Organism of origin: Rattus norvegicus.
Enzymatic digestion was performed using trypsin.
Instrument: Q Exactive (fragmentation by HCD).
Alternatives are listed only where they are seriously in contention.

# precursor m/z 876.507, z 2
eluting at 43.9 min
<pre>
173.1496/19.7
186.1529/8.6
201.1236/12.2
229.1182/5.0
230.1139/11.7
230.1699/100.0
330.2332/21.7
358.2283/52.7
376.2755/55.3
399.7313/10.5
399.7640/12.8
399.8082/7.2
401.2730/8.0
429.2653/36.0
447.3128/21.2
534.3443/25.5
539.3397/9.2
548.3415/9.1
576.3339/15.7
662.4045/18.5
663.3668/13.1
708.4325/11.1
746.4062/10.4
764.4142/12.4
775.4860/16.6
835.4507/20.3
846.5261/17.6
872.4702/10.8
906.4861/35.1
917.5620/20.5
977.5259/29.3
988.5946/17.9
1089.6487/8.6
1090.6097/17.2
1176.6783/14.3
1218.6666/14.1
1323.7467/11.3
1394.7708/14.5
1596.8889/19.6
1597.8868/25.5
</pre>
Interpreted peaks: 376.2755 is y1 +K(+229.16), 447.3128 is y2 +A, 534.3443 is y3 +S, 662.4045 is y4 +Q, 775.4860 is y5 +L, 846.5261 is y6 +A, 917.5620 is y7 +A, 988.5946 is y8 +A, 1089.6487 is y9 +T, 1176.6783 is y10 +S, 1323.7467 is y11 +F, 358.2283 is b1 +(+229.16)-Q, 429.2653 is b2 +A, 576.3339 is b3 +F, 663.3668 is b4 +S, 764.4142 is b5 +T, 835.4507 is b6 +A, 906.4861 is b7 +A, 977.5259 is b8 +A, 1090.6097 is b9 +L, 1218.6666 is b10 +Q, 746.4062 is b5-18, 330.2332 is a1, 401.2730 is a2, 548.3415 is a3, 230.1699 is whole tag
Peptide call: (+229.16)-QAFSTAAALQSAK(+229.16) (0.99)
Formula: C72[13C]8H132N18[15N]2O23
Source protein: TBC1 domain family member 4 (Tbc1d4, D3ZGN0)
Protein positions: 444-456
Measured neutral mass: 1750.999 Da
Order not shown by the fragments: none